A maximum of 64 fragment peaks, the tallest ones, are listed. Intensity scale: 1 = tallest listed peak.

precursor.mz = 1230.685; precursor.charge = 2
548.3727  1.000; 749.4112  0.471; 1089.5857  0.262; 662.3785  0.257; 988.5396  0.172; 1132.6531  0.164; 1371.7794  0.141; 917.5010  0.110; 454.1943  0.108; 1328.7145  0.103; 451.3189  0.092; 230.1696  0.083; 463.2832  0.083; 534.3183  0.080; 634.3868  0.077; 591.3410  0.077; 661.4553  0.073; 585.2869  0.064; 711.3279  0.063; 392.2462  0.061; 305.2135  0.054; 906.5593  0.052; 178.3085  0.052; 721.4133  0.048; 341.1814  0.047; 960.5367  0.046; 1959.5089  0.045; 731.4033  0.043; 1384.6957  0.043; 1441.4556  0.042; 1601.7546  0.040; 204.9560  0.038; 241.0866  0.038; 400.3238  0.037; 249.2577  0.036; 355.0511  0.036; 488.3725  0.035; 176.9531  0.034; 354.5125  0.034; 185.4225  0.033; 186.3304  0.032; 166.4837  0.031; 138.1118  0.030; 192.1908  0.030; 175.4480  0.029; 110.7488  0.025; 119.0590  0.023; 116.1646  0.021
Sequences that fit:
* [+304.2071]-SAAGASPAATPAAPESGTIPK[+304.2071], 0.99
Elemental formula: C95[13C]14H180N24[15N]4O35 | Organism: Mus musculus | Neutral mass: 2459.355 Da | Residues whose order the peaks leave open: P7-A8, P11-A13, P14-E15, S16-T18
Marked peaks:
* 305.2135 = cleaved tag
* 341.1814 = int. PAAT
* 392.2462 = b1
* 451.3189 = y1
* 463.2832 = b2
* 534.3183 = b3
* 548.3727 = y2
* 585.2869 = int. PESGTI
* 591.3410 = b4
* 634.3868 = a5
* 661.4553 = y3
* 662.3785 = b5
* 721.4133 = a6
* 731.4033 = b6-H2O
* 749.4112 = b6
* 906.5593 = y6
* 917.5010 = b8
* 960.5367 = a9
* 988.5396 = b9
* 1089.5857 = b10
* 1132.6531 = y8
* 1328.7145 = b13
* 1371.7794 = y11

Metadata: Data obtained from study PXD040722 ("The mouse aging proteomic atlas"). Biological source: Mus musculus. Proteins were subjected to digestion with trypsin. What were the spectra measured on? Orbitrap Fusion Lumos.